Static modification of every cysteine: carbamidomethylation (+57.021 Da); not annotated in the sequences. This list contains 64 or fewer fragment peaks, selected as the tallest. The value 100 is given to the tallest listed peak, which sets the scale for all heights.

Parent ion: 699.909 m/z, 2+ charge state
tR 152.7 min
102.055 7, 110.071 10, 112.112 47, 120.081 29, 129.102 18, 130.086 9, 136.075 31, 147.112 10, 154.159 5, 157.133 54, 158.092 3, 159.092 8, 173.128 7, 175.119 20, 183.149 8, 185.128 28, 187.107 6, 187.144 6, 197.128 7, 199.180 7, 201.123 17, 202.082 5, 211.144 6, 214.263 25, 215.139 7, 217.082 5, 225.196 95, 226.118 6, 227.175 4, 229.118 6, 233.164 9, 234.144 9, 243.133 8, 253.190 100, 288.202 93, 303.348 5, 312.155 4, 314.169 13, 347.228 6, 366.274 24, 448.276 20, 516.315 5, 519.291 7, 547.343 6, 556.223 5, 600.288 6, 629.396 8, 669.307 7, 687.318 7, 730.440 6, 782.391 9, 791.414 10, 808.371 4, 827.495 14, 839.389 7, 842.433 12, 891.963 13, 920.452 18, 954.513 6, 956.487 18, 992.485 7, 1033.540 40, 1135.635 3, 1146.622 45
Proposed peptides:
- (+26.02)-ILIIEDEVTLSK - moderate, 75%
Neutral mass: 1397.803 Da
Assigned peaks: 102.055 is Imm-E; 112.112 is a1; 129.102 is y1-H2O; 130.086 is y1-NH3; 147.112 is y1; 173.128 is VT-CO internal; 187.144 is TL-CO internal; 197.128 is TL-H2O internal; 199.180 is LI-CO internal; 201.123 is VT internal; 215.139 is TL internal; 225.196 is a2; 227.175 is LI internal; 229.118 is EV internal; 234.144 is y2; 243.133 is IE internal; 253.190 is b2; 347.228 is y3; 366.274 is b3; 448.276 is y4; 547.343 is y5; 791.414 is y7; 920.452 is y8; 1033.540 is y9; 1146.622 is y10

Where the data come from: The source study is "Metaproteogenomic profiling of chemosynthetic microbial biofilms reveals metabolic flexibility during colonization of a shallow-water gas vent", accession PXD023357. Recorded for this sample: organism: microbial mat metagenome (Epsilon- and Gammaproteobacteria); material: filamentous microbial biofilm; setting: shallow-water marine gas vent, about 3 m depth; extract: total protein, Laemmli buffer and urea, in-gel trypsin digest; method: label-free nanoLC-MS/MS, C18, Q Exactive HF, data-dependent acquisition. Protease: trypsin.